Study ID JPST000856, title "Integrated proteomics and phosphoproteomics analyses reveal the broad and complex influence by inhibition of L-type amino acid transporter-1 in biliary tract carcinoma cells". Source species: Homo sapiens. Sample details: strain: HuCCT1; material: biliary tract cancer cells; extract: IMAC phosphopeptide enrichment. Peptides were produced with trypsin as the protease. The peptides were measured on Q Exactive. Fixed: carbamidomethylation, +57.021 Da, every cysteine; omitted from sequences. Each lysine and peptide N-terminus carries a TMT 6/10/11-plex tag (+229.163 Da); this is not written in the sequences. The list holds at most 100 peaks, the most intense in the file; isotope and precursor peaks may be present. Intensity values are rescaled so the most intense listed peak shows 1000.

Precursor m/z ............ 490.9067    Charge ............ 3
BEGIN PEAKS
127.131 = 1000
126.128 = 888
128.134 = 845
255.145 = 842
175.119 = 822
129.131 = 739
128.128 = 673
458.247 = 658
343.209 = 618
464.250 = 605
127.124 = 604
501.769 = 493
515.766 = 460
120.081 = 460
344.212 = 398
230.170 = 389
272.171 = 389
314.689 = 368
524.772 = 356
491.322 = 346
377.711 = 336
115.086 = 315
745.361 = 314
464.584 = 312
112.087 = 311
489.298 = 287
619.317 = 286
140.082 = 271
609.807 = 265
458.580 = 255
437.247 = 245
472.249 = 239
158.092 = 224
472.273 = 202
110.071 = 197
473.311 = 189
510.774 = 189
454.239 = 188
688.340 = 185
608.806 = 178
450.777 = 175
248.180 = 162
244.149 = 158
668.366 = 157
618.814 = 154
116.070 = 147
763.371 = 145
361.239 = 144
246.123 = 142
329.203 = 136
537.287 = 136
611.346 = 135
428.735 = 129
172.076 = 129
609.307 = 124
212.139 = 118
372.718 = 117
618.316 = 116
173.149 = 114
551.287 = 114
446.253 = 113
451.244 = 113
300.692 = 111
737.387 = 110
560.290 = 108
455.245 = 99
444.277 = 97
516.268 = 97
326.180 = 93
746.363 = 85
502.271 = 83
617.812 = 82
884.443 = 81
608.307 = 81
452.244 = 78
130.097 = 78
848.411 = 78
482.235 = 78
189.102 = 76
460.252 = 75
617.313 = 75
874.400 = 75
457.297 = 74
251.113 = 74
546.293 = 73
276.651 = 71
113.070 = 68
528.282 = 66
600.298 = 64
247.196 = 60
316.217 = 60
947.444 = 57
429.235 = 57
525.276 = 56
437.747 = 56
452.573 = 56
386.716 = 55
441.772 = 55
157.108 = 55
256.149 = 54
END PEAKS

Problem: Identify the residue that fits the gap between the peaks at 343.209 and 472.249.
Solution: The residue matching the gap of 129.040 is glutamate (E), residue mass 129.043.

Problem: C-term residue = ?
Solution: It is arginine (R).

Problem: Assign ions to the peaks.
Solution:
- y1 +R, 175.119
- y2 +P, 272.171
- y3 +A, 343.209
- y4 +E, 472.249
- y5 +F, 619.317
- b2 +NQ, 472.273
- b3++ +R, 314.689
- y1-H2O, 157.108
- y1-NH3, 158.092
- y2-NH3, 255.145
- y3-NH3, 326.180
- y4-H2O, 454.239
- y6-H3PO4, 688.340
- y7-H3PO4, 745.361
- b3-NH3, 611.346
- b4-NH3, 668.366
- b5-H3PO4++, 377.711
- b6-H3PO4++, 451.244
- b7-H3PO4++, 515.766
- b8-H3PO4++, 551.287
- a1, 316.217
- a2, 444.277
- precursor-H3PO4+++, 458.247
- immonium R-NH3, 112.087
- immonium F, 120.081
- cleaved tag, 230.170
- tag reporter, 126.128
- tag reporter, 127.124
- tag reporter, 127.131
- tag reporter, 128.128
- tag reporter, 128.134
- tag reporter, 129.131
- y2-NH3 M+1, 256.149
- y4-H2O M+1, 455.245
- precursor-H3PO4+++ M+1, 458.580
- b7-H3PO4++ M+1, 516.268
- y7-H3PO4 M+1, 746.363

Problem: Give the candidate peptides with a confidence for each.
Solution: NQRGS(+79.97)FEAPR [99%]

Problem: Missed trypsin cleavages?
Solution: 1 left uncut: after R3.

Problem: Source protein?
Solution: LIM domain-containing protein ajuba (AJUBA, Q96IF1), residues 75 to 84.

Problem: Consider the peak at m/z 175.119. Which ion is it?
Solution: For m/z 175.119, the assignment is y1: the last residue (R), charge 1+.

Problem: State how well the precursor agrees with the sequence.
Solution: The m/z should be 490.9066 in theory, so the error is +0.2 ppm.